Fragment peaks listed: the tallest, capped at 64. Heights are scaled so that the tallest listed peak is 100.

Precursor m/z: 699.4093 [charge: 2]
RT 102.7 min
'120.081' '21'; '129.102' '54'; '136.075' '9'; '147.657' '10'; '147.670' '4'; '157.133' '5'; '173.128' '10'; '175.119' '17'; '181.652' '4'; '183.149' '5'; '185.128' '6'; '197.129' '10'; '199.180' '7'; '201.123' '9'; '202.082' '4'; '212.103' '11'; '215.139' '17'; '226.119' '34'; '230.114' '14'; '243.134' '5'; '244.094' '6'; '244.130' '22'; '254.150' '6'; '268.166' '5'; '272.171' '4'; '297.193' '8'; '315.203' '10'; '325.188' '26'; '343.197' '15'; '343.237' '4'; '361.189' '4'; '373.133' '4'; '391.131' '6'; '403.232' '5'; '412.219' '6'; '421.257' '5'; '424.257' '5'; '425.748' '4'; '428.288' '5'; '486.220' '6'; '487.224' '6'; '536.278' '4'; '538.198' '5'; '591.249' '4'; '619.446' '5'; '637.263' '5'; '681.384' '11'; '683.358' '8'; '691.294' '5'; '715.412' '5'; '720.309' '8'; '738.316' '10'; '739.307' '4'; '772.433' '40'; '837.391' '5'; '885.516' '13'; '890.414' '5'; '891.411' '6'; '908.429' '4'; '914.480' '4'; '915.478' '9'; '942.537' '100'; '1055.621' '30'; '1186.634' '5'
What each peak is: 175.119 = y1 | 403.232 = y3 | 715.412 = y6 | 772.433 = y7 | 885.516 = y8 | 942.537 = y9 | 1055.621 = y10 | 230.114 = b3 | 343.197 = b4 | 212.103 = b3-H2O | 325.188 = b4-H2O | 315.203 = a4
Proposed peptide: AASLIGLGQALVER (99%)
Elemental formula: C61H108N18O19
Precursor error: +0.2 ppm
Explained intensity: 40%
Protein's organism: Mycobacterium tuberculosis
Observed mass: 1396.804 Da
Residues whose order the peaks leave open: A1-S3, Q9-L11, V12-E13

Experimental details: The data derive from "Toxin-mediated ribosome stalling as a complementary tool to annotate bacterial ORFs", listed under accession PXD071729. Sampled organism(s): Mycobacterium tuberculosis H37Rv. For digestion, trypsin was used. Spectrometer: Orbitrap Eclipse.